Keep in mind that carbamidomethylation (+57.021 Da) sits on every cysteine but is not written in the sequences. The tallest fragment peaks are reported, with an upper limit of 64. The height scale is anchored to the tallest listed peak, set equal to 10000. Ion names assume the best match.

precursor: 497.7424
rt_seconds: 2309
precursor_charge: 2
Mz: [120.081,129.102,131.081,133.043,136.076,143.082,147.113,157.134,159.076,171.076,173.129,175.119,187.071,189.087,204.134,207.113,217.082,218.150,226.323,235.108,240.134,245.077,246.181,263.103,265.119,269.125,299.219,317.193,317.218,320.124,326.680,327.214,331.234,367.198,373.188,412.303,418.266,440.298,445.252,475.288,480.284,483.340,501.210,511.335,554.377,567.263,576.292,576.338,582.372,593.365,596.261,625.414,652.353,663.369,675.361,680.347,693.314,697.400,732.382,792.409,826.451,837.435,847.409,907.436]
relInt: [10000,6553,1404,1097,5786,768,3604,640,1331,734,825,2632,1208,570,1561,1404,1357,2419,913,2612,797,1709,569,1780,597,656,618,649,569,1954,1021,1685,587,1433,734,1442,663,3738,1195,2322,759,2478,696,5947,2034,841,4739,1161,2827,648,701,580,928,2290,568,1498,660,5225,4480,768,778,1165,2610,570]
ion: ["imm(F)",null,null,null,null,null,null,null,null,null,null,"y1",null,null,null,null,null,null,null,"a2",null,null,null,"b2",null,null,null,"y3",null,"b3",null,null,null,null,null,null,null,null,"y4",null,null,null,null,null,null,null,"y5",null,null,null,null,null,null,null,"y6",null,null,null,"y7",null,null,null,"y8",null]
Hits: {"FDGVMQAAR": "99%"}
PTMs: none | Matched intensity: 28% | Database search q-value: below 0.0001

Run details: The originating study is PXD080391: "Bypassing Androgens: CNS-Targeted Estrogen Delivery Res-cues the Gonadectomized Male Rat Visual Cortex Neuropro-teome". Sample: Rattus norvegicus. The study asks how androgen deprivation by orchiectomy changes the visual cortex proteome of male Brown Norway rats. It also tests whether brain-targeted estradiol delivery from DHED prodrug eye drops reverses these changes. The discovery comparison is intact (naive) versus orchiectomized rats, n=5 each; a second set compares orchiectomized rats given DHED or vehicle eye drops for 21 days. Recorded for this sample: strain: Brown Norway; material: visual cortex. The proteins were cleaved with trypsin. The experiment used Orbitrap Exploris 480 as its mass spectrometer.